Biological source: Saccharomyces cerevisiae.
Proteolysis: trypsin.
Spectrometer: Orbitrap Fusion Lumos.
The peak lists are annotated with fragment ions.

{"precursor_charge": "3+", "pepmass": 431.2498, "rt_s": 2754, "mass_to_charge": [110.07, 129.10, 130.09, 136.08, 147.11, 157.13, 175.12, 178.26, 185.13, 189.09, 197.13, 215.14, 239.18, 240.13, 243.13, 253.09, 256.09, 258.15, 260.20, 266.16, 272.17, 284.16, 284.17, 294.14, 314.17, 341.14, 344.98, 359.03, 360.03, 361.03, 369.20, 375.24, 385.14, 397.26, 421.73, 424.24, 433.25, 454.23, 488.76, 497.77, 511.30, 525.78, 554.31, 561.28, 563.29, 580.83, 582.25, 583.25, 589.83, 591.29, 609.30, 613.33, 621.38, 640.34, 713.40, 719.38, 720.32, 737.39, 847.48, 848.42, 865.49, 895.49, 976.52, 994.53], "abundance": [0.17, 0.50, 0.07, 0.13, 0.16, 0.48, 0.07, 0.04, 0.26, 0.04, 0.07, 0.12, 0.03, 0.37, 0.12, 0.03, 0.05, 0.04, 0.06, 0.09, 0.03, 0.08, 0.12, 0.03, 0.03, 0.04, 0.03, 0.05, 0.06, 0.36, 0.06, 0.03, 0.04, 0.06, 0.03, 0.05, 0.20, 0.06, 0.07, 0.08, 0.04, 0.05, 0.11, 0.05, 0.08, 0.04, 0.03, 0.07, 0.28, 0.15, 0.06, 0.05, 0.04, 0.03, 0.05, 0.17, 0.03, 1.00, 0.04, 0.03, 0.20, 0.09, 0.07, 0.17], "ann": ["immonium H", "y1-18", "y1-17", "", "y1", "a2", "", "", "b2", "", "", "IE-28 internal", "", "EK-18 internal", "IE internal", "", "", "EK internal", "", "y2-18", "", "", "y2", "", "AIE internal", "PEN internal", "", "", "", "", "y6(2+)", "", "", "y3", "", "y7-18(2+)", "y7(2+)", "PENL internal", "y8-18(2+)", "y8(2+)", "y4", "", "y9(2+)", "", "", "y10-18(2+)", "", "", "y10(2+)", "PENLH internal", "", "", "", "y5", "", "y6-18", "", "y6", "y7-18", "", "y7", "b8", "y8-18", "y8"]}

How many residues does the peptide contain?
A total of 11 residues.

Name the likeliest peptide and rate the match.
IAIEKPENLHK
Conf.: firm, 99%

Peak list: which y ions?
y1, y2, y3, y4, y5, y6, y7, y8, y9 and y10.

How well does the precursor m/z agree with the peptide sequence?
Calculated m/z 431.2505 implies an error of -1.6 ppm.

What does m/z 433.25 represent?
m/z 433.25 is labelled y7(2+), which refers to the last 7 residues (KPENLHK), charge 2+.

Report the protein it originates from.
BEM1-interacting protein 1 (BOI1, P38041), residues 75 to 85.